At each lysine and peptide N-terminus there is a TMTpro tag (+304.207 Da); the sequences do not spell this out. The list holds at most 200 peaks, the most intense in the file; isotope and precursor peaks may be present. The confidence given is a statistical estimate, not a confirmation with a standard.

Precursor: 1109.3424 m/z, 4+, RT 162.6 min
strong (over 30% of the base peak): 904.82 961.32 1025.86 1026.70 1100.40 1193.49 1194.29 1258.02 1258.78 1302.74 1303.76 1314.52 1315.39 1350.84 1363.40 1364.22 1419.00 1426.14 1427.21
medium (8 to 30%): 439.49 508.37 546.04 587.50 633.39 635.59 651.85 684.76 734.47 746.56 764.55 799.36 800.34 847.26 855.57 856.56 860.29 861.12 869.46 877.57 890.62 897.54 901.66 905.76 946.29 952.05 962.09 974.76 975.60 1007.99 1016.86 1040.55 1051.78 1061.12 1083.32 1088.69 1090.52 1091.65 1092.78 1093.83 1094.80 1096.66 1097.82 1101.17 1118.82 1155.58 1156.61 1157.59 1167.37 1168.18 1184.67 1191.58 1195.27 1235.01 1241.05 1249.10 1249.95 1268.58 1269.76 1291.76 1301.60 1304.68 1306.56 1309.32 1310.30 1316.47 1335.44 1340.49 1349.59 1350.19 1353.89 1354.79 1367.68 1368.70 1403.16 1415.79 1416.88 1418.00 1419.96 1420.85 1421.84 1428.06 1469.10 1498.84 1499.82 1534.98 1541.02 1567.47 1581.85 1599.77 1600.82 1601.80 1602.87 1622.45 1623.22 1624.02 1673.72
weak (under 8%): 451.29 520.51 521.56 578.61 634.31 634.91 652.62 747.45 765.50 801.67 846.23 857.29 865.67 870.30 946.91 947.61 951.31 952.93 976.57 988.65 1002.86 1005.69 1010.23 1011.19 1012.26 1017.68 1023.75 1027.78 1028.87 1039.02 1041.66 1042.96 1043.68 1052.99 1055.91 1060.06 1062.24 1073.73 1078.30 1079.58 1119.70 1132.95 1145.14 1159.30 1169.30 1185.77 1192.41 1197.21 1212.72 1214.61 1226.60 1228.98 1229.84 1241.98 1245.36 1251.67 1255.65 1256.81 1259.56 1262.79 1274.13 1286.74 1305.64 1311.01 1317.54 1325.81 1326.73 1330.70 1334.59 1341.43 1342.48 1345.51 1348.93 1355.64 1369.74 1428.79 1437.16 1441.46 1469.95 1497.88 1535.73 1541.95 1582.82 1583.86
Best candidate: NTPFLYDLVMTHALEWPSLTAQWLPDVTRPEGK [confident]
Mods: only the fixed ones
Molecular formula: C193[13C]14H315N45[15N]4O56S
Backbone bonds with an ion: 20 of 32
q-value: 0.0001
Organism: Homo sapiens
Measured neutral mass: 4433.340 Da
Order not fixed by the main ion series: N1-F4, H12-A13, S18-W23, P25-D26, V27-T28, P30-E31
Interpreted peaks: y1 451.29; y2 508.37; y4 734.47; y5 890.62; y7 1090.52; y9 1302.74; y10 1415.79; y16++ 1051.78; y17++ 1100.40; y18++ 1193.49; y19++ 1258.02; y20++ 1314.52; y23++ 1469.10; b4 764.55; b5 877.57; b6 1040.55; b7 1155.58; b8 1268.58; b9 1367.68; b10 1498.84; b11 1599.77; b13++ 904.82; b14++ 961.32; b15++ 1025.86; b16++ 1118.82; b17++ 1167.37; b11-H2O 1581.85; b6 iso1 1041.66; b7 iso1 1156.61; b8 iso1 1269.76; y9 iso1 1303.76; b9 iso1 1368.70; b10 iso1 1499.82; b11 iso1 1600.82

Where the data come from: Sample origin: Homo sapiens. Experimental condition: strain: HEK293T; material: cultured cells; extract: AHA-labelled newly synthesized proteins, streptavidin enrichment. The protein sample was treated with trypsin for digestion. Acquired on Orbitrap Fusion Lumos with CID. Fragment masses are of low resolution, good to about 0.5 m/z.